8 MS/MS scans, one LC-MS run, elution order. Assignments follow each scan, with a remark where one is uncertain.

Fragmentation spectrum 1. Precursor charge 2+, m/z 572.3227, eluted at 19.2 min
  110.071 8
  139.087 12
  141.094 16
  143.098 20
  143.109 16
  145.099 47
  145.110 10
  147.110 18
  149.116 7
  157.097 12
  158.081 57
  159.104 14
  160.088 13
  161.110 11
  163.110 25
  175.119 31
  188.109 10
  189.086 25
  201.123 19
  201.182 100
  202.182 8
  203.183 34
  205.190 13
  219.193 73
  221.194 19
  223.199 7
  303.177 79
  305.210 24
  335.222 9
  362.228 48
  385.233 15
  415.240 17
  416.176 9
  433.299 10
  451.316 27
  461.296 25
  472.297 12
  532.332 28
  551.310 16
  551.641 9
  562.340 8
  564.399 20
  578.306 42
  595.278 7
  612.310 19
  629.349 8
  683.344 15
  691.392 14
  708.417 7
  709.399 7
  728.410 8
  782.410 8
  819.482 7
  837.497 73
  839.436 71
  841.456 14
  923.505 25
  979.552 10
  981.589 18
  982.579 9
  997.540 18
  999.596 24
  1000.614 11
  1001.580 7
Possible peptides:
* [iTRAQ8plex]-GVAPPDGAR (98%)
Modified residues: an iTRAQ 8-plex tag on the N-terminus
Intensity explained: 22%
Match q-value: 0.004
Observed mass: 1142.631 Da
Assigned peaks: y1+ at 175.119, y3+ at 303.177, cleaved tag at 305.210, b1+ at 362.228, a2+ at 433.299, b2+ at 461.296, b3+ at 532.332, y6-NH3+ at 595.278, y6+ at 612.310, y7+ at 683.344, b5-H2O+ at 708.417, y8+ at 782.410, b6+ at 841.456

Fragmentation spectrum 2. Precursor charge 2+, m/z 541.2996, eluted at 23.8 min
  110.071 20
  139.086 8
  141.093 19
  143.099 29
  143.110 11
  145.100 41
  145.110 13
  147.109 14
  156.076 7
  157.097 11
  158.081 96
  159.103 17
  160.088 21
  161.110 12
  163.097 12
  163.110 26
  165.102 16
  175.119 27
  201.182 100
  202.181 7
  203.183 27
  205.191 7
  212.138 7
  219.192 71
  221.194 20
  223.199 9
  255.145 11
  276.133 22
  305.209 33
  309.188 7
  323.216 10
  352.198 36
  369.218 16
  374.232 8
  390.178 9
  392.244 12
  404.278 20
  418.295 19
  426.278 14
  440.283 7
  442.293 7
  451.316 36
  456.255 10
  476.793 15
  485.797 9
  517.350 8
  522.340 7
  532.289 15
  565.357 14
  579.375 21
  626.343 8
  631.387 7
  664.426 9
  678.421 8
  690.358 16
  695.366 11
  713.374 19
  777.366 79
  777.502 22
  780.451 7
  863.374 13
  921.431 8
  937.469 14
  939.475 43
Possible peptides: no peptide assigned
Observed mass: 1080.585 Da

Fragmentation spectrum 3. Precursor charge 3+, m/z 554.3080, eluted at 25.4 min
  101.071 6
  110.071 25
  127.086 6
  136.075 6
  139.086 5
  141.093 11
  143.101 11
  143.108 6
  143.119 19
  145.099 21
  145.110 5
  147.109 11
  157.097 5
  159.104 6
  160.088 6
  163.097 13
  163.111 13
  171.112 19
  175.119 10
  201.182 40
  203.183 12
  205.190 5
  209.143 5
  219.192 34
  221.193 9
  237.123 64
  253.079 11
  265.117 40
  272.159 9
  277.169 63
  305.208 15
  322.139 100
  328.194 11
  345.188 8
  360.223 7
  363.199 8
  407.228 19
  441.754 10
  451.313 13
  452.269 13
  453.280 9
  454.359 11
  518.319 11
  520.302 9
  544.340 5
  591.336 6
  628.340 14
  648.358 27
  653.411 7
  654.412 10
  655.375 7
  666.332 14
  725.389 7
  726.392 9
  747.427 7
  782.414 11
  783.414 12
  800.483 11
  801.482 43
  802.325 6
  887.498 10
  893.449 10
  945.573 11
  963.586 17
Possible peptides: not identified
Observed mass: 1659.902 Da

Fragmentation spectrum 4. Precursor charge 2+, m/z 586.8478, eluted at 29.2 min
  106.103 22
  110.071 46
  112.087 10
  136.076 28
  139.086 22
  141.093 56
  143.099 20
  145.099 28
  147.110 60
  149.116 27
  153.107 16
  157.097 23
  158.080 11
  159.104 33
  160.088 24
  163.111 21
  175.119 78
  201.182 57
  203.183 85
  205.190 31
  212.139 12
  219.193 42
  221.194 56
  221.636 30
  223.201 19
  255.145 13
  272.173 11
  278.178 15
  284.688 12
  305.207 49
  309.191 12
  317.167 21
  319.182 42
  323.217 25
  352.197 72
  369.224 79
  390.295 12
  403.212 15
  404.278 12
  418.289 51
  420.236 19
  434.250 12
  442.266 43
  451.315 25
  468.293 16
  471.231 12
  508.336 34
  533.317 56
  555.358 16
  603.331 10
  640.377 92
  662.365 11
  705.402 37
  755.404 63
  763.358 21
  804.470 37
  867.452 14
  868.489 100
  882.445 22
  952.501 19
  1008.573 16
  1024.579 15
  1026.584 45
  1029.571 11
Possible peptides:
* [iTRAQ8plex]-IDTAVPPR (99%)
Modified residues: an iTRAQ 8-plex tag on the N-terminus
Intensity explained: 31%
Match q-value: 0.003
Observed mass: 1171.681 Da
Assigned peaks: imm. R-NH3 at 112.087, y1+ at 175.119, y2-NH3+ at 255.145, y2+ at 272.173, y3-NH3+ at 352.197, y3+ at 369.224, a1+ at 390.295, b1+ at 418.289, y4+ at 468.293, b2+ at 533.317, y6+ at 640.377, b4+ at 705.402, y7+ at 755.404, b5+ at 804.470

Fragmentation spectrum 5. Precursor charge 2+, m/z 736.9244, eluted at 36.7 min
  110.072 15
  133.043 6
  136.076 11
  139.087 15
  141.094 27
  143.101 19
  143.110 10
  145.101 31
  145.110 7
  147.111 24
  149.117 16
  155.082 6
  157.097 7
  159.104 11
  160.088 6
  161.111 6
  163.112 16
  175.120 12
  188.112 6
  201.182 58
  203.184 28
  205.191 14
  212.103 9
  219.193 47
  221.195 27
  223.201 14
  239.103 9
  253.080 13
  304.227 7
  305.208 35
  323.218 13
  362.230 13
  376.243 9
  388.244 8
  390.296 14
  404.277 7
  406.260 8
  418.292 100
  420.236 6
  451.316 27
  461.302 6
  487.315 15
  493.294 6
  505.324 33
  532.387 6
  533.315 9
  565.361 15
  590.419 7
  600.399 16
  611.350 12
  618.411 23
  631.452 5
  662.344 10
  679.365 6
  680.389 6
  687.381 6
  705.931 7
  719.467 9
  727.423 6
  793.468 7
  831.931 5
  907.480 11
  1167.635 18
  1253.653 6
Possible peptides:
* [iTRAQ8plex]-TSWLDNK[iTRAQ8plex] as its M+1 isotope (85%)
* something else (15%)
Modified residues: an iTRAQ 8-plex tag on the N-terminus and an iTRAQ 8-plex tag on K7
Intensity explained: 10%
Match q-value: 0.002
Observed mass: 1471.834 Da (M+1 peak)
Assigned peaks: b1+ at 406.260, y1+ at 451.316, b2+ at 493.294, y2+ at 565.361, b3+ at 679.365, y3+ at 680.389, p-H2O++ at 727.423, y4+ at 793.468, b5+ at 907.480

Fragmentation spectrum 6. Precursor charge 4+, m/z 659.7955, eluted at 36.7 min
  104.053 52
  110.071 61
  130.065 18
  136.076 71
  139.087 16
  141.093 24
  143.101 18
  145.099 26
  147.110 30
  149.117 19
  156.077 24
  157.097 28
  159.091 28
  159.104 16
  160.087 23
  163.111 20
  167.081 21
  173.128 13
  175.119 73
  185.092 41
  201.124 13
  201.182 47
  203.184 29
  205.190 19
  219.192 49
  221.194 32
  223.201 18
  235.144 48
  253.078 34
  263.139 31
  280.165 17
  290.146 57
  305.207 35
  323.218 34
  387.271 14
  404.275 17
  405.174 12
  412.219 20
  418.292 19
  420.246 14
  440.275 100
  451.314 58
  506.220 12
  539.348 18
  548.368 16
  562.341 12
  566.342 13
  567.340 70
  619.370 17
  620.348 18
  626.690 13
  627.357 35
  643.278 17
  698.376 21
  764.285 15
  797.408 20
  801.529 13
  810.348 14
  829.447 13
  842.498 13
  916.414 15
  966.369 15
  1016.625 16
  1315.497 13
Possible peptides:
* [iTRAQ8plex]-YVMPSINPDGYEYC[Carbamidomethyl]HTDDR (99%)
Modified residues: an iTRAQ 8-plex tag on the N-terminus and carbamidomethylation on C14
Intensity explained: 36%
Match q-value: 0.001
Observed mass: 2635.153 Da
Assigned peaks: imm. M at 104.053, imm. H at 110.071, imm. Y at 136.076, y1+ at 175.119, y2+ at 290.146, y3+ at 405.174, internal-PSIN at 412.219, a1+ at 440.275, y4+ at 506.220, a2+ at 539.348, b2+ at 567.340, y5+ at 643.278, b3+ at 698.376, y12++ at 764.285, y7+ at 966.369, y10+ at 1315.497

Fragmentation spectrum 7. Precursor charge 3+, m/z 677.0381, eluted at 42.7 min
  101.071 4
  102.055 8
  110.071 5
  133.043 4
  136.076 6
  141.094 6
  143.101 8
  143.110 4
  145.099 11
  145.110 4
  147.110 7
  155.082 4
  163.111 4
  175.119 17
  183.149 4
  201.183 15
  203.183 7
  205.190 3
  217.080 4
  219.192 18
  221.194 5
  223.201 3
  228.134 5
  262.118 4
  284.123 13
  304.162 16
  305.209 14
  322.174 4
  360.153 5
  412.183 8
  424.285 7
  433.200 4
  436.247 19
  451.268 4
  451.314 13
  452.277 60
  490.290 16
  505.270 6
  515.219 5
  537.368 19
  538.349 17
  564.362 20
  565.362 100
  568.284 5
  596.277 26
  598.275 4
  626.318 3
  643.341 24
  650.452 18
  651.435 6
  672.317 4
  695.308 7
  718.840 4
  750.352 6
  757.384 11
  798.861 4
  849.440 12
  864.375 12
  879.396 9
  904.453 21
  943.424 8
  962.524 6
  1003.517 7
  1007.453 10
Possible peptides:
* [iTRAQ8plex]-GQPFDISEEALSK[iTRAQ8plex] (85%)
* something else (15%)
Modified residues: an iTRAQ 8-plex tag on the N-terminus and an iTRAQ 8-plex tag on K13
Intensity explained: 11%
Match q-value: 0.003
Observed mass: 2028.092 Da
Assigned peaks: imm. Q at 101.071, imm. E at 102.055, y1+ at 451.314, b2+ at 490.290, y2+ at 538.349, y3+ at 651.435, b5+ at 849.440, b6+ at 962.524

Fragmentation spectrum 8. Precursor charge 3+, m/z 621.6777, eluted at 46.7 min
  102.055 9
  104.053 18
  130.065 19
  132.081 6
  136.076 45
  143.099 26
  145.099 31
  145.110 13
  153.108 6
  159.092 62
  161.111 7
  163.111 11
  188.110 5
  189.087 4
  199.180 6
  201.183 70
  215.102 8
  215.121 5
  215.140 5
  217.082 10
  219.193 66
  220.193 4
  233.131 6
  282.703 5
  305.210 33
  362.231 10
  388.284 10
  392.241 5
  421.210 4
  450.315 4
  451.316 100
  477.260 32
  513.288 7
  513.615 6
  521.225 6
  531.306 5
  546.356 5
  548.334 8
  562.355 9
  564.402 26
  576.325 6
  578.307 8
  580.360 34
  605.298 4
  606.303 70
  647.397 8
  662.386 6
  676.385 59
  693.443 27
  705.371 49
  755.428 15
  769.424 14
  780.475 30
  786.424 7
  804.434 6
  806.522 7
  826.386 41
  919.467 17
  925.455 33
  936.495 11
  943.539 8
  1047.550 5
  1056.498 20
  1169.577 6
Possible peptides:
* [iTRAQ8plex]-SFGDDVMLIEK[iTRAQ8plex] as its M+1 isotope (99%)
Modified residues: an iTRAQ 8-plex tag on the N-terminus and an iTRAQ 8-plex tag on K11
Intensity explained: 28%
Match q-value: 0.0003
Observed mass: 1862.011 Da (M+1 peak)
Assigned peaks: imm. E at 102.055, imm. M at 104.053, cleaved tag at 305.210, b1+ at 392.241, y1+ at 451.316, y2-H2O+ at 562.355, y2+ at 580.360, y3+ at 693.443, y4+ at 806.522, b5+ at 826.386, b6+ at 925.455, b7+ at 1056.498, b8+ at 1169.577

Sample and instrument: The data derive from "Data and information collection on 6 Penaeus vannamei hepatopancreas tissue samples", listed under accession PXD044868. Material from Penaeus vannamei was analysed. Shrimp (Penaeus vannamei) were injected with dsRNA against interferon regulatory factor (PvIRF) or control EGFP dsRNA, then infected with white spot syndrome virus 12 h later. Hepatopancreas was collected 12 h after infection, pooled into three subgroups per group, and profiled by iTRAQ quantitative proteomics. Sample details: material: hepatopancreas; treatment: white spot syndrome virus infection; time: 12 h post infection. Enzymatic digestion was performed using trypsin. Source instrument: Q Exactive HF.